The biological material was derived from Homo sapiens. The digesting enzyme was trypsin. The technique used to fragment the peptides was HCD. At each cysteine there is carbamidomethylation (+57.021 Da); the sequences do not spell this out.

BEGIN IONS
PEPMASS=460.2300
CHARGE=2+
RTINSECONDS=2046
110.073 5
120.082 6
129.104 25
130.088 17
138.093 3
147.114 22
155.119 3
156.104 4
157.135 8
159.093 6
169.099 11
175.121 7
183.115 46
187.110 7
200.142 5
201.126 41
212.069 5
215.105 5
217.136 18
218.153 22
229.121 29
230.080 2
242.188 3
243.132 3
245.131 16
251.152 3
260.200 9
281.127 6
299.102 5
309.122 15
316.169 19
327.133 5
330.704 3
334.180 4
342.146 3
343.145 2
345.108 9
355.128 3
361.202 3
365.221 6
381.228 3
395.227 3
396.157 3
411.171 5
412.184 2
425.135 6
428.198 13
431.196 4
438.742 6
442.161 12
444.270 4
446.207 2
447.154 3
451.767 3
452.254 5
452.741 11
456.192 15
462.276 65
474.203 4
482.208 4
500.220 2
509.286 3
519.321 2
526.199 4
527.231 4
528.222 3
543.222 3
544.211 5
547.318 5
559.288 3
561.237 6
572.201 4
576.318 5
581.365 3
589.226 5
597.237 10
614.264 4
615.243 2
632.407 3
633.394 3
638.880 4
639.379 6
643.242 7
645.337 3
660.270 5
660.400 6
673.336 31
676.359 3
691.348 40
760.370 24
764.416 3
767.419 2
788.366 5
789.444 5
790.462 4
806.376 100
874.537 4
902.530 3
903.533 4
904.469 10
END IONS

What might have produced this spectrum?
#1 IDN[Deamidated]NPFAK (0.90)

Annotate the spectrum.
F immonium 120.082; y1-H2O 129.104; y1-NH3 130.088; y1 147.114; y2-H2O 200.142; a2 201.126; y2 218.153; b2 229.121; internal PFA 316.169; internal N[Deamidated]NP 327.133; internal DN[Deamidated]N 345.108; y3 365.221; internal DN[Deamidated]NP 442.161; y4 462.276; internal N[Deamidated]NPF 474.203; y5-NH3 559.288; y5 576.318; y6 691.348; y7-H2O 788.366; y7 806.376

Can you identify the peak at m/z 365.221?
Identity of m/z 365.221: y3 - the last 3 residues (FAK), charge 1+.

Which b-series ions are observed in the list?
b2.